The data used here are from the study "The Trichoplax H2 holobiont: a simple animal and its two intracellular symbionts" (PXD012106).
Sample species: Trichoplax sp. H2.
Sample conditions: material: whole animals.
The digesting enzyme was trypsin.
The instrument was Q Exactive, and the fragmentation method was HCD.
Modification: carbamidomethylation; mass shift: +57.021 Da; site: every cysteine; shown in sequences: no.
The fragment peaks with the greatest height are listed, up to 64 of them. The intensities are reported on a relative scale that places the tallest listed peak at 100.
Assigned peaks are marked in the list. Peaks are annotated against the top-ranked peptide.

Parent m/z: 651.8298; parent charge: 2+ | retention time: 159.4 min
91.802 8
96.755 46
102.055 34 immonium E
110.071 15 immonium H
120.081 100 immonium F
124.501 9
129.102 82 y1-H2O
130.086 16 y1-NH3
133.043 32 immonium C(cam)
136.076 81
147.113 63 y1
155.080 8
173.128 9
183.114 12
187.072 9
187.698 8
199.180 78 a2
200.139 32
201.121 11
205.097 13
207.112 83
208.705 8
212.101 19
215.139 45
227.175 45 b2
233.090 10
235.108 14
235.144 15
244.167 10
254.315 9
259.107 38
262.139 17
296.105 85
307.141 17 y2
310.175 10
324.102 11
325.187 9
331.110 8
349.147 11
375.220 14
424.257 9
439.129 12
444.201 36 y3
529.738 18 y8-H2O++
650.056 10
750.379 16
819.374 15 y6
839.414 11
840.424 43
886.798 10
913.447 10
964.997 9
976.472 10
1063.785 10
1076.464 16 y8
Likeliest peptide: LLEQFIDHCK
How sure: 0.99
Chemical formula: C58H91N15O17S
Precursor error: +1.0 ppm
Matched intensity: 41%
Backbone bonds with an ion: 5 of 9
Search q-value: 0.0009
Neutral mass: 1301.645 Da